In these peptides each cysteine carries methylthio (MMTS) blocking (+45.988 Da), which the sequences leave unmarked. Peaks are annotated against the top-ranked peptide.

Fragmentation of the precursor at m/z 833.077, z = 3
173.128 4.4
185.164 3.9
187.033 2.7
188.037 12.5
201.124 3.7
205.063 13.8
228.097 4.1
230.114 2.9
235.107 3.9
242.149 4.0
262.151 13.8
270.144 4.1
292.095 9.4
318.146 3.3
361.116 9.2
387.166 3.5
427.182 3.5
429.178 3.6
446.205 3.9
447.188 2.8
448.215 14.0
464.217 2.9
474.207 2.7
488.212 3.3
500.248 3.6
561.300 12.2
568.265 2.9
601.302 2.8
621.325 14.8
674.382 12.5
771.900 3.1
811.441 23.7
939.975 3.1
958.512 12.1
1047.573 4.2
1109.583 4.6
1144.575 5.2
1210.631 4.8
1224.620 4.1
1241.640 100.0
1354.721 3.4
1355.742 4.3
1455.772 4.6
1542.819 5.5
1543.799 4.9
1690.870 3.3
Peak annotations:
173.128	int(SL-CO)
201.124	int(SL)
205.063	b(2)
228.097	b(3)-CH4SO
230.114	int(QT)
235.107	int(SF)
242.149	int(LQ)
262.151	y(2)
292.095	b(3)
361.116	b(4)-H2O
448.215	y(4)
474.207	b(5)-H2O
561.300	y(5)
568.265	int(PWFH)
621.325	y(10)++
674.382	y(6)
771.900	y(13)++
811.441	y(7)
958.512	y(8)
1144.575	y(9)
1224.620	y(10)-NH3
1241.640	y(10)
1354.721	y(11)
1455.772	y(12)
1542.819	y(13)
Interpretation: GM[Oxidation]SSLQTSFSTLPWFHLLGESR
Confidence: 0.99
Other candidates: none
Modified residues: oxidation on M2
Chemical formula: C112H169N29O34S
Organism: Saccharomyces cerevisiae
Neutral mass: 2496.209 Da

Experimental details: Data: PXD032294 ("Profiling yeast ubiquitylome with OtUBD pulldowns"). Sample from Saccharomyces cerevisiae. Experimental condition: material: whole cell lysate, affinity pulldown eluate; medium: YPD; time: mid-exponential phase. Cleaved with trypsin. The peptides were measured on Q Exactive.